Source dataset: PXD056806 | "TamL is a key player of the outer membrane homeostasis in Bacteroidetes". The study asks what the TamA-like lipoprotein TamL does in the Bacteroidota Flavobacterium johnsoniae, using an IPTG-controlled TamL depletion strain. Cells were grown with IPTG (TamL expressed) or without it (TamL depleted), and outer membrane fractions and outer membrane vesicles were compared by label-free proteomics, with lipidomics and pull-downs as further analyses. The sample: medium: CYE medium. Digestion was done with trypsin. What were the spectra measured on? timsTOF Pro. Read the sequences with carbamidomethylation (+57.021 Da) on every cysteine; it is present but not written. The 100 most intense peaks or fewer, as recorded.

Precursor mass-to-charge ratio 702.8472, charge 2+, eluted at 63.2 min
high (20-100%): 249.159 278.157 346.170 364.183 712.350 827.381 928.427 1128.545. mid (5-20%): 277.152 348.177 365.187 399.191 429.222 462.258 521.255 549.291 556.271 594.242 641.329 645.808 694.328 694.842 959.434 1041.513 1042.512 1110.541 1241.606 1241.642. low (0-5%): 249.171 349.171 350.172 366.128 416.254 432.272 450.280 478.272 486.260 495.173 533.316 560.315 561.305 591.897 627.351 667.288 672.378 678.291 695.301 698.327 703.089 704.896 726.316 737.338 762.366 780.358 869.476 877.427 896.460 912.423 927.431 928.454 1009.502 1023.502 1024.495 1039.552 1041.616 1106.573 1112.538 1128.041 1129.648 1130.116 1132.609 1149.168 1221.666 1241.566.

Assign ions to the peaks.
  1128.545 y10
  928.427 y8
  827.381 y7
  249.159 a2
  346.170 b3-H2O
  712.350 y6
  364.183 b3
  1041.513 y9
  365.187 b3 13C
  549.291 y5
  277.152 b2
  1241.642 y11
  462.258 y4
  556.271 y10-NH3^2+
  1110.541 y10-H2O
  1042.512 y9 13C
  694.328 prec-NH3^2+
  521.255 y9^2+
  349.171 y3
  1024.495 y9-NH3
  1023.502 y9-H2O
  366.128 int(DYS)
  560.315 b5-H2O

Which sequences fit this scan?
YLSLTDYSLDSK
Confidence: firm

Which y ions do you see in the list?
y3, y4, y5, y6, y7, y8, y9, y10 and y11.

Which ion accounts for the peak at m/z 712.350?
At m/z 712.350 the ion is y6, which denotes the last 6 residues (YSLDSK), charge 1+.

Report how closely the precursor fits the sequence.
Calculation gives m/z 702.8483, hence an error of -1.6 ppm.

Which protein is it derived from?
Tetratricopeptide repeat-containing protein (SAMN05444388_1117, A0A1M5T6F1), residues 261 to 272; number of other genes with the same peptide: 1.